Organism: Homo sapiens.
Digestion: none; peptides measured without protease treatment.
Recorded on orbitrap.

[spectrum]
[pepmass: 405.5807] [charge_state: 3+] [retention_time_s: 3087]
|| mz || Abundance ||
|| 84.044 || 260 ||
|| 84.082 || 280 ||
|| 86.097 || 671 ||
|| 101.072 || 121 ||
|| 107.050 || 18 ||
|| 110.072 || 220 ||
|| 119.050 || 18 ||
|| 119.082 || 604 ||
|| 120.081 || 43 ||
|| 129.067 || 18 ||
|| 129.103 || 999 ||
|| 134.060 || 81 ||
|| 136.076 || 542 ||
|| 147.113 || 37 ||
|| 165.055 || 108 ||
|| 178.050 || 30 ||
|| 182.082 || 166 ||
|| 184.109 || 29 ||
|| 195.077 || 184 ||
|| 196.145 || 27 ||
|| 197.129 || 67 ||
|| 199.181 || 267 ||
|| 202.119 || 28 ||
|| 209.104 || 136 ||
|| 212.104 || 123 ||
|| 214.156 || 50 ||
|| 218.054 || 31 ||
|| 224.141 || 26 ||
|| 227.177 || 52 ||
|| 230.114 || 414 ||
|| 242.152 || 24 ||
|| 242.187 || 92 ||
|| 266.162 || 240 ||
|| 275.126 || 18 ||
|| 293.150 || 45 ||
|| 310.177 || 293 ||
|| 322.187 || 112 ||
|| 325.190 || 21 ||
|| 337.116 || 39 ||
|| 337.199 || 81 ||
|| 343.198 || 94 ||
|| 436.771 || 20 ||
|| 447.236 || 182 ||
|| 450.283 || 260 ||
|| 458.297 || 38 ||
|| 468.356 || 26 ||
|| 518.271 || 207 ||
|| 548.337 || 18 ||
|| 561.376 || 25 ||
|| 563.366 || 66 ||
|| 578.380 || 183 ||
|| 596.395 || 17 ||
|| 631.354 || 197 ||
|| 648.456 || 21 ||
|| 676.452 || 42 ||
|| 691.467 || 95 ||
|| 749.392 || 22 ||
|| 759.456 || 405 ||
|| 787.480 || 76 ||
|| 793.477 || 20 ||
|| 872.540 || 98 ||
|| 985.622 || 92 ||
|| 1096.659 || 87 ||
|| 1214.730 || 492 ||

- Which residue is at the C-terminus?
  Tyrosine (Y)

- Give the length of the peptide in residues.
  Residue count: 10.

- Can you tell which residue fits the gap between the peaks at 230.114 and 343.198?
  The interval measures 113.084 and matches leucine or isoleucine (L/I), residue mass 113.084.

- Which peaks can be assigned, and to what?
    182.08 y1
  310.18 y2
  447.24 y3
  518.27 y4
  631.35 y5
  759.46 y6
  872.54 y7
  436.77 y7(2+)
  985.62 y8
  230.11 b2
  343.20 b3
  293.15 y2-17
  1096.66 y9-17
  212.10 b2-18
  325.19 b3-18
  202.12 a2
  1214.73 p
  199.18 LL-28 internal
  209.10 AH internal
  214.16 QL-28 internal
  227.18 LL internal
  242.15 QL internal
  242.19 LK internal
  266.16 HK internal
  322.19 LAH internal
  337.20 AHK internal
  450.28 KLAH internal
  468.36 LLKL internal
  84.04 imm. Q-17
  84.08 imm. K-17
  86.10 imm. L/I
  101.07 imm. Q
  110.07 imm. H
  136.08 imm. Y

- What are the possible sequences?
  TQLLKLAHKY, secure